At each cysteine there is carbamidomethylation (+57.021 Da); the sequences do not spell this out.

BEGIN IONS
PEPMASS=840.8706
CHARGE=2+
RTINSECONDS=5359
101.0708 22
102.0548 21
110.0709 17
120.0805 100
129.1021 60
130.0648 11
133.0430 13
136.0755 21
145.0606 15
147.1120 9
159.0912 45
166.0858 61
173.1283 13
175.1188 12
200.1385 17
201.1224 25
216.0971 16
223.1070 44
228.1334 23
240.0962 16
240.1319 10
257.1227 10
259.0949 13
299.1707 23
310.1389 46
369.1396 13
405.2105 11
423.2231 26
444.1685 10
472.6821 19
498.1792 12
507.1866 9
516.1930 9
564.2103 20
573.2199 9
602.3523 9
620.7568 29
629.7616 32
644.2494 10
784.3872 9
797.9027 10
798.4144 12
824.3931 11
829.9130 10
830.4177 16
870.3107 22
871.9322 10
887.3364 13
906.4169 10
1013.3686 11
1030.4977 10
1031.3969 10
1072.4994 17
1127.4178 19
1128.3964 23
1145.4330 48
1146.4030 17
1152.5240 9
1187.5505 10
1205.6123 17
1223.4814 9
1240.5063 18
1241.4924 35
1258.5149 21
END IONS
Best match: QQEEENEGSNILSGF (very high)
Mods: none; Molecular formula: C69H105N19O30; Calculated mass: 1679.7275 Da; Measured neutral mass: 1679.727 Da
Marked peaks: 120.0805 [Imm-F]; 166.0858 [y1]; 1145.4330 [b10]; 310.1389 [y3]; 223.1070 [y2]; 1241.4924 [b11-NH3]; 423.2231 [y4]; 201.1224 [internal LS]; 228.1334 [internal NI]; 1128.3964 [b10-NH3]; 101.0708 [a1]; 870.3107 [b7-NH3]; 1258.5149 [b11]; 102.0548 [Imm-E]; 1127.4178 [b10-H2O]; 1240.5063 [b11-H2O]; 200.1385 [internal NI-CO]; 240.0962 [b2-NH3]; 145.0606 [internal GS]; 173.1283 [internal LS-CO]; 887.3364 [b7]; 369.1396 [b3-NH3]; 498.1792 [b4-NH3]; 1013.3686 [b9-H2O]; 405.2105 [y4-H2O]; 906.4169 [y9-NH3]; 644.2494 [b5]; 257.1227 [b2]; 1031.3969 [b9]; 516.1930 [internal QEEE]

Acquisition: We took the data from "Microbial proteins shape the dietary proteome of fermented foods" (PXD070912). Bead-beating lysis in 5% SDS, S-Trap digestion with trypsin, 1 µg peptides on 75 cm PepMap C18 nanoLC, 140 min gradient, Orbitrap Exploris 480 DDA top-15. Experimental condition: material: tempeh; extract: SDS lysate, S-Trap tryptic peptides. Enzyme: trypsin. How were the spectra acquired? On Orbitrap Exploris 480, using HCD.